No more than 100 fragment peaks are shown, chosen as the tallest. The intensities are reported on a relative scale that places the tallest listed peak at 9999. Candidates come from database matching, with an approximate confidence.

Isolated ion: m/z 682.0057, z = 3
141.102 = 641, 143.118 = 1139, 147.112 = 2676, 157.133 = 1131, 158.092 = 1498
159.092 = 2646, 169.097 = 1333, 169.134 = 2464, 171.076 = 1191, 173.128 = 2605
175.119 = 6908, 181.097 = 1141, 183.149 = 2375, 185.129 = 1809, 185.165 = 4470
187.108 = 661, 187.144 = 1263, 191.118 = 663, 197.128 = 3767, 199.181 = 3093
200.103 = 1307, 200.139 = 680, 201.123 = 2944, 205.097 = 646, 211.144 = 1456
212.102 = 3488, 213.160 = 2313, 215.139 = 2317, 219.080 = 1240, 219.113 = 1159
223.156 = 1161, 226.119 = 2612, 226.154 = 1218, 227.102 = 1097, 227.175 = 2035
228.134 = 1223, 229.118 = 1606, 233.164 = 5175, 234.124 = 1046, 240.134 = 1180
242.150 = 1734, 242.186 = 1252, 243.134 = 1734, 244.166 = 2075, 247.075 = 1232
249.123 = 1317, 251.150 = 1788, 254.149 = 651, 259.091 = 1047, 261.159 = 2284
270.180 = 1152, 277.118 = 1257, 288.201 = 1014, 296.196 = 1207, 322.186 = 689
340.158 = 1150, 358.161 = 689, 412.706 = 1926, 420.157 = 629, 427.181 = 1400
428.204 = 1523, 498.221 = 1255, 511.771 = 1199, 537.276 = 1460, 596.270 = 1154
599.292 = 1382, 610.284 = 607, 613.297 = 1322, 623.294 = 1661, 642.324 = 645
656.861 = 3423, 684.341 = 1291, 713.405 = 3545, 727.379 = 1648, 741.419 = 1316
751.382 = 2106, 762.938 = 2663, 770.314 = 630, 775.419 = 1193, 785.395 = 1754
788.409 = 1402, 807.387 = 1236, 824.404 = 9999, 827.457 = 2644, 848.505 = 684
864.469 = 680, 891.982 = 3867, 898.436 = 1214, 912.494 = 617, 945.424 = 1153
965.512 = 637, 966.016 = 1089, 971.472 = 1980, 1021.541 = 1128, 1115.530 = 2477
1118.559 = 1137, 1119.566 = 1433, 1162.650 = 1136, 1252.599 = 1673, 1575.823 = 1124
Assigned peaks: 175.119 y1 | 322.186 y2 | 599.292 y4 | 824.404 y6 | 412.706 y6++ | 971.472 y7 | 242.150 b2 | 613.297 b5 | 158.092 y1-NH3 | 596.270 b5-NH3
Hits: {"LQQENLAEFFPQNYFR": "near certain, 99%"}
Mods: none
Chemical formula: C95H134N24O27
Monoisotopic mass: 2042.9850 Da
Precursor error: +5.0 ppm
Share of listed intensity explained: 16%
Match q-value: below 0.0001
Source protein: Telomere length regulation protein TEL2 homolog (TELO2, Q9Y4R8)
Position in protein: 171-186
Neutral mass: 2042.995 Da

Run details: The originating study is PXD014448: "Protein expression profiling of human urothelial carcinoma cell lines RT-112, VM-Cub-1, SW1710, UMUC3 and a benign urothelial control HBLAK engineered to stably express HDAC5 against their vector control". The sample originates from Homo sapiens. Sample details: strain: UM-UC-3; material: cultured cells; genotype: HDAC5 overexpression (lentiviral); health: urothelial carcinoma; medium: DMEM GlutaMAX with 10% fetal calf serum. Peptides were produced with trypsin as the protease. Precursors were fragmented using HCD; instrument: Q Exactive.